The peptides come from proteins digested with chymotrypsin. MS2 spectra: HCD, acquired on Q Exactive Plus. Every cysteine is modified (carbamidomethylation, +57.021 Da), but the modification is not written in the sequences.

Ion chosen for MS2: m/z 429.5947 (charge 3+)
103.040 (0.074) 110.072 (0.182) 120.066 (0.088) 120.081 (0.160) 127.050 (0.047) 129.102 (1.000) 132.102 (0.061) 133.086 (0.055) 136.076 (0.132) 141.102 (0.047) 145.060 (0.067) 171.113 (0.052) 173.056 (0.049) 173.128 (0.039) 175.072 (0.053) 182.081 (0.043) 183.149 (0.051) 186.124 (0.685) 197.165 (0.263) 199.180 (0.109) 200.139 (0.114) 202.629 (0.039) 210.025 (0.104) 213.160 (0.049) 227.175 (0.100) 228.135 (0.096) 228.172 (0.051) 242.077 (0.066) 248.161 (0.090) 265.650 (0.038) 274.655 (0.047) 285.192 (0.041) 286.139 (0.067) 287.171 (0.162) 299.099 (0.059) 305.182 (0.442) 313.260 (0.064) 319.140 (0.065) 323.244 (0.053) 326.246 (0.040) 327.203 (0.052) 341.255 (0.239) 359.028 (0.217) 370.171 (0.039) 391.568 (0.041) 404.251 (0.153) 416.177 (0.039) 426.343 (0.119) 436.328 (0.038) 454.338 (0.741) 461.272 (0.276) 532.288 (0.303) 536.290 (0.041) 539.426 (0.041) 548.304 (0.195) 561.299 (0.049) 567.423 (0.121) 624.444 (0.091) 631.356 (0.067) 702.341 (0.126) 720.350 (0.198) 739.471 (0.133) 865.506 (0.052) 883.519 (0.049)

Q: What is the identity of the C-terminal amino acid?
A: Threonine [T].

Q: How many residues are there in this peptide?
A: It contains 13 residues.

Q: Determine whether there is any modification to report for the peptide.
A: No modifications to list.

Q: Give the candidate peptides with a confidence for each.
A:
* KVIILGDSGVGKT, 99%

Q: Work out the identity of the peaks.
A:
| m/z | ion |
|---|---|
| 120.066 | y1 |
| 127.050 | int(SG-H2O) |
| 145.060 | int(SG) |
| 171.113 | int(LG) |
| 173.056 | int(GD) |
| 186.124 | int(GK) |
| 199.180 | int(II-CO) |
| 202.629 | y4²⁺ |
| 213.160 | int(VI) |
| 227.175 | int(II) |
| 228.172 | b2 |
| 248.161 | y2 |
| 265.650 | y6-H2O²⁺ |
| 274.655 | y6²⁺ |
| 285.192 | int(VGK) |
| 286.139 | int(LGD) |
| 287.171 | y3-H2O |
| 305.182 | y3 |
| 313.260 | a3 |
| 323.244 | b3-H2O |
| 326.246 | int(VII) |
| 341.255 | b3 |
| 404.251 | y4 |
| 426.343 | a4 |
| 436.328 | b4-H2O |
| 454.338 | b4 |
| 461.272 | y5 |
| 539.426 | a5 |
| 548.304 | y6 |
| 567.423 | b5 |
| 624.444 | b6 |
| 702.341 | y8-H2O |
| 720.350 | y8 |
| 739.471 | b7 |
| 865.506 | b9-H2O |
| 883.519 | b9 |

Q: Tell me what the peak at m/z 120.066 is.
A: m/z 120.066 is identified as y1, representing the last residue (T), charge 1+.

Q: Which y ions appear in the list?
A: y1, y2, y3, y4, y5, y6 and y8.

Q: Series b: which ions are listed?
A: b2, b3, b4, b5, b6, b7 and b9.